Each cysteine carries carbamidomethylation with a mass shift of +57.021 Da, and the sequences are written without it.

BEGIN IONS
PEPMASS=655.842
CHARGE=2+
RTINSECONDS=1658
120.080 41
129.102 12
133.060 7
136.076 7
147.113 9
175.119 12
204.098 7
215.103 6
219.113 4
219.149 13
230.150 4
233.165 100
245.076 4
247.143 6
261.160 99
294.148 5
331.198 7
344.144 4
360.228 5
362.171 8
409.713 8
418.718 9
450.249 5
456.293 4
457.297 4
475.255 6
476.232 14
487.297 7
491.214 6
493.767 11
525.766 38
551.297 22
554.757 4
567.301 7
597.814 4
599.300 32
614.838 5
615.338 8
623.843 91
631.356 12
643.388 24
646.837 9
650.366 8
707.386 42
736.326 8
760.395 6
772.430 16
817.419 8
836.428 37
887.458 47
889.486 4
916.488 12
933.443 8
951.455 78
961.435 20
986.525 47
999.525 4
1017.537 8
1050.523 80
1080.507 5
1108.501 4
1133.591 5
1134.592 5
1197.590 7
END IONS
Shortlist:
  IFVDEGVTM[Oxidation]KR (prob. 99%)
Mods: oxidation on M9
Theoretical neutral mass: 1309.6700 Da
Explained intensity: 85%
Cleavages seen: 9 of 10
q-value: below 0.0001
Organism: Prevotella intermedia
Observed mass: 1309.669 Da
Matched peaks: imm(F) at 120.08 | y1 at 175.12 | int. VD at 215.10 | int. FV-CO at 219.15 | a2 at 233.17 | int. DE at 245.08 | int. FV at 247.14 | b2 at 261.16 | int. VDE at 344.14 | b3 at 360.23 | int. FVD at 362.17 | y7-H2O++ at 409.71 | y7++ at 418.72 | y3 at 450.25 | b4 at 475.26 | y8++ at 476.23 | y4-CH4SO at 487.30 | int. FVDE at 491.21 | y9-CH4SO++ at 493.77 | y9++ at 525.77 | y4 at 551.30 | y10-CH4SO++ at 567.30 | y10++ at 599.30 | p-CH4SO++ at 623.84 | y6-CH4SO at 643.39 | p-H2O++ at 646.84 | y5 at 650.37 | y6 at 707.39 | b7 at 760.40 | y7-CH4SO at 772.43 | y7 at 836.43 | y8-CH4SO at 887.46 | y8-H2O at 933.44 | y8 at 951.46 | y9-CH4SO at 986.53 | y9 at 1050.52 | y10-CH4SO at 1133.59 | y10-CH4SO isotope at 1134.59 | y10 at 1197.59

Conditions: Taxonomy: Prevotella intermedia ATCC 25611 = DSM 20706. The sample: strain: ATCC 25611. The peptides result from digestion with trypsin. Acquisition was done on Orbitrap Fusion Lumos.